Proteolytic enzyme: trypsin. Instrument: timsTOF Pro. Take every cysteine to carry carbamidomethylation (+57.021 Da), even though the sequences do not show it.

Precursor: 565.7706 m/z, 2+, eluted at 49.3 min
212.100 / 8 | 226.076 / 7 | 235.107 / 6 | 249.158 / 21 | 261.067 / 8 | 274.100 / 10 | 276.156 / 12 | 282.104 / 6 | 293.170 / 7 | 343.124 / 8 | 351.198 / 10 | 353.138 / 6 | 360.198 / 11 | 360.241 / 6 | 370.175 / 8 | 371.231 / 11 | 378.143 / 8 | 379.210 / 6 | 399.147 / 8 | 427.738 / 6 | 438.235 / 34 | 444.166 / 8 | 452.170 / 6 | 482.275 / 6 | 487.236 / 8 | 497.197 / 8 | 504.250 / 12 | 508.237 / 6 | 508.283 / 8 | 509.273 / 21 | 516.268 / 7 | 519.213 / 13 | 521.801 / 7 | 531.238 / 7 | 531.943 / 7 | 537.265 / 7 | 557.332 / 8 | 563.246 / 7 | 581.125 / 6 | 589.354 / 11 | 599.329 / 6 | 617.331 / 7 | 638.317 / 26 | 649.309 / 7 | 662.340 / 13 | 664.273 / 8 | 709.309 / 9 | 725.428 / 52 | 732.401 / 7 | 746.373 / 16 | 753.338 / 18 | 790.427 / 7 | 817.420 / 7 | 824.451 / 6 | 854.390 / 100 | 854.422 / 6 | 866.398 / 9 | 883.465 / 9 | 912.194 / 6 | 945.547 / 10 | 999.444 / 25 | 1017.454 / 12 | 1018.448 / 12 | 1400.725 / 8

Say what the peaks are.
438.235: y_4, 509.273: y_5 +A, 638.317: y_6 +E, 753.338: y_7 +D, 854.390: y_8 +T, 1017.454: y_9 +Y, 999.444: y_9-H2O, 249.158: a_2, 1018.448: y_9 M+1

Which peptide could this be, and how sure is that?
LYTDEASGFK
Probability: 0.99

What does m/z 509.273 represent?
The ion y_5 gives the peak at m/z 509.273; it corresponds to the last 5 residues (ASGFK), charge 1+.

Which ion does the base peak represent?
That peak, m/z 854.390, is y_8: the last 8 residues (TDEASGFK), charge 1+.

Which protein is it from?
Protein transport protein sec61 subunit beta (sbh1, O43002), residues 60 to 69.